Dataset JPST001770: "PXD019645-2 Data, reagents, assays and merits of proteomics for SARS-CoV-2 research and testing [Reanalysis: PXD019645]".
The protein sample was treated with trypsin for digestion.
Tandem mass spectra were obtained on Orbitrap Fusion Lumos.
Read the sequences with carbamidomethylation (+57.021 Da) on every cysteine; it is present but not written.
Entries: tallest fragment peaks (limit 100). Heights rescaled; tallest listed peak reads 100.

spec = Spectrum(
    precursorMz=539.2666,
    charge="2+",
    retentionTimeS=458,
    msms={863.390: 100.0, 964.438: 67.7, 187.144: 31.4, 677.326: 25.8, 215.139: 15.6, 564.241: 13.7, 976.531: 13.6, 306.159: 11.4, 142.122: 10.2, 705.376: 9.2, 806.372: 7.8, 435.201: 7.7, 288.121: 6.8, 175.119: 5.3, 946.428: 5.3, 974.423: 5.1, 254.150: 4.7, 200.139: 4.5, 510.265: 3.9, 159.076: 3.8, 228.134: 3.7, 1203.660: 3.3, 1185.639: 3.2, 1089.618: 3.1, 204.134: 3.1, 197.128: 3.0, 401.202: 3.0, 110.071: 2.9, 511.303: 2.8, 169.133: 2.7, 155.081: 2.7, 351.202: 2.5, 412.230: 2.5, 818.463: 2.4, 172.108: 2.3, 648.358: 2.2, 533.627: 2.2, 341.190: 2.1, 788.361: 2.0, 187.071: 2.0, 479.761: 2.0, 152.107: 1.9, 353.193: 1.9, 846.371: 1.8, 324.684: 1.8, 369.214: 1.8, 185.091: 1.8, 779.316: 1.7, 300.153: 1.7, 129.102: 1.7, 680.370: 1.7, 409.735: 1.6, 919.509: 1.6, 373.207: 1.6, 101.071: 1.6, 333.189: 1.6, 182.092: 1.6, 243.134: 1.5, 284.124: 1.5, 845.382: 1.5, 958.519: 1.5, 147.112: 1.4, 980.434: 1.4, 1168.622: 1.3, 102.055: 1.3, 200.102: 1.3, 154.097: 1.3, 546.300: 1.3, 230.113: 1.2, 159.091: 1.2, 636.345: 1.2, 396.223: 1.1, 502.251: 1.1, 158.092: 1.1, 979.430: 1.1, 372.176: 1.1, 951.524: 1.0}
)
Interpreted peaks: 175.119 -> y1, 306.159 -> y2, 435.201 -> y3, 564.241 -> y4, 677.326 -> y5, 806.372 -> y6, 863.390 -> y7, 964.438 -> y8, 215.139 -> b2, 401.202 -> b4, 158.092 -> y1-NH3, 788.361 -> y6-H2O, 845.382 -> y7-H2O, 846.371 -> y7-NH3, 946.428 -> y8-H2O, 197.128 -> b2-H2O, 254.150 -> b3-H2O, 187.144 -> a2, 373.207 -> a4, 159.076 -> int(TG), 187.071 -> int(GE), 243.134 -> int(EL), 288.121 -> int(TGE), 300.153 -> int(GEL), 372.176 -> int(ELE), 102.055 -> imm(E)
Best match: ITGELEEMR
ID confidence: confident, 99%
Elemental formula: C44H76N12O17S
Calculated mass: 1076.5172 Da
Error: +1.3 ppm
Intensity explained: 71%
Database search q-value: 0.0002
Order taken from the database: none